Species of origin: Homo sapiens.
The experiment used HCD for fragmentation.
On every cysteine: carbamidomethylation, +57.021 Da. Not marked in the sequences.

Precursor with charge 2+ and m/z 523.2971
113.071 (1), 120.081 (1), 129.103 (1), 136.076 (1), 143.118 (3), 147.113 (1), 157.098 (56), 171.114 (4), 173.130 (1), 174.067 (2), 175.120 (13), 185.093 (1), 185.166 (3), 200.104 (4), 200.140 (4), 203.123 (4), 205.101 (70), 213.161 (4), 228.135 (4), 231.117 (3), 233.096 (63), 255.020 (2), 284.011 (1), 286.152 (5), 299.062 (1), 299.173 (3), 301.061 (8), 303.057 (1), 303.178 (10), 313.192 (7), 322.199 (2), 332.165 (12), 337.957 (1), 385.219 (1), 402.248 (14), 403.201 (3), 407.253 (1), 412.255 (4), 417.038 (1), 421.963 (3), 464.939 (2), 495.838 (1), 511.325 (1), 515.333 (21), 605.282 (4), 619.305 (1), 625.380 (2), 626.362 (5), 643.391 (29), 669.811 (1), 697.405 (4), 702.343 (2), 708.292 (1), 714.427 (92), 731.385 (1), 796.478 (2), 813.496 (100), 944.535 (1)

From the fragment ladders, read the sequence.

Charge 2+ and m/z 523.2971 put the neutral mass of the precursor at 1044.580 Da.

y ladder from the C-terminus, baseline water + proton = 19.018:
y1 175.120: +156.102 = R
y2 303.178: +128.058 = Q
y3 402.248: +99.070 = V
y4 515.333: +113.085 = L/I
y5 643.391: +128.058 = Q
y6 714.427: +71.036 = A
y7 813.496: +99.069 = V
y8 944.535: +131.039 = M
Step from the last y ion to MH+: 101.05 = T

The b series goes from the N-terminus, and its starting value is a proton (1.007):
b2 233.096: +232.089 = a gap that may be M + T (this step gives no order)
b3 332.165: +99.069 = V
b4 403.201: +71.036 = A

The spectrum matches TMVAQLVQR, whose calculated mass is 1044.575 Da. Telling L from I takes more than these masses.

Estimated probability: 99%
Annotated peaks: 143.118 is int(VA-CO) | 171.114 is int(VA) | 175.120 is y1 | 185.166 is int(LV-CO) | 200.104 is int(AQ) | 200.140 is int(VQ-CO) | 203.123 is int(MV-CO) | 205.101 is a2 | 213.161 is int(LV) | 228.135 is int(VQ) | 231.117 is int(MV) | 233.096 is b2 | 286.152 is y2-NH3 | 299.173 is int(VAQ) | 303.178 is y2 | 322.199 is y5++ | 332.165 is b3 | 385.219 is y3-NH3 | 402.248 is y3 | 403.201 is b4 | 407.253 is y7++ | 412.255 is int(VAQL) | 515.333 is y4 | 626.362 is y5-NH3 | 643.391 is y5 | 697.405 is y6-NH3 | 714.427 is y6 | 813.496 is y7 | 944.535 is y8